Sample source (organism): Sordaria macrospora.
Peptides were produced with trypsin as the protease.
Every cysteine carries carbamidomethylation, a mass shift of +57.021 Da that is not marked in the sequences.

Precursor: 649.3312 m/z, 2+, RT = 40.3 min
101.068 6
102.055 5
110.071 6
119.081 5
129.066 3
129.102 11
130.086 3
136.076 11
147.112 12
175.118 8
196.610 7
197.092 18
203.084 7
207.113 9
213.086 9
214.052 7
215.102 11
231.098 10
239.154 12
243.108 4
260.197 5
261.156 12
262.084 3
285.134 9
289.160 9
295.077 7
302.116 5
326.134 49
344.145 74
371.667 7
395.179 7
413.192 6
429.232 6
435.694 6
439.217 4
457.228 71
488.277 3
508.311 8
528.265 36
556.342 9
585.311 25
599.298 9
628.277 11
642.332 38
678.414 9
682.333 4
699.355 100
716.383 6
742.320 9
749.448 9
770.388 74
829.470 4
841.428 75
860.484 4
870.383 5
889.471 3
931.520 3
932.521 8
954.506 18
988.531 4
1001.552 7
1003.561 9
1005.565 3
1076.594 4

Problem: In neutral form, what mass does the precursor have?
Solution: 1296.648 Da [(m/z − 1.00728) × 2].

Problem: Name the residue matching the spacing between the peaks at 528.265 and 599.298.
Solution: The gap equals 71.033 and corresponds to alanine (A), which has a residue mass of 71.037.

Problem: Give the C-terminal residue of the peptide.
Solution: R (arginine).

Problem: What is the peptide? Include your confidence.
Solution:
  [+42.0106]-ATELAAGGPAQNR: 0.99

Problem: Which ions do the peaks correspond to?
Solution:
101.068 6 ?
102.055 5 imm. E
110.071 6 ?
119.081 5 ?
129.066 3 internal AG
129.102 11 ?
130.086 3 ?
136.076 11 ?
147.112 12 ?
175.118 8 y1
196.610 7 ?
197.092 18 b2-H2O
203.084 7 ?
207.113 9 ?
213.086 9 internal TE-H2O
214.052 7 ?
215.102 11 b2
231.098 10 internal TE
239.154 12 ?
243.108 4 internal QN
260.197 5 ?
261.156 12 ?
262.084 3 ?
285.134 9 ?
289.160 9 y2
295.077 7 ?
302.116 5 ?
326.134 49 b3-H2O
344.145 74 b3
371.667 7 ?
395.179 7 ?
413.192 6 ?
429.232 6 a4
435.694 6 ?
439.217 4 b4-H2O
457.228 71 b4
488.277 3 ?
508.311 8 ?
528.265 36 b5
556.342 9 ?
585.311 25 y5
599.298 9 b6
628.277 11 ?
642.332 38 y6
678.414 9 ?
682.333 4 y7-NH3
699.355 100 y7
716.383 6 ?
742.320 9 ?
749.448 9 ?
770.388 74 y8
829.470 4 ?
841.428 75 y9
860.484 4 ?
870.383 5 ?
889.471 3 ?
931.520 3 ?
932.521 8 ?
954.506 18 y10
988.531 4 ?
1001.552 7 ?
1003.561 9 ?
1005.565 3 ?
1076.594 4 ?
Looks chimeric with: HFQSQNQAQQAGITFLK [z=3] - y1 147.112, y2 260.197, b2 285.134, b3 413.192, y4 508.311, y6 678.414, b6 742.320, b7 870.383, y9 1005.565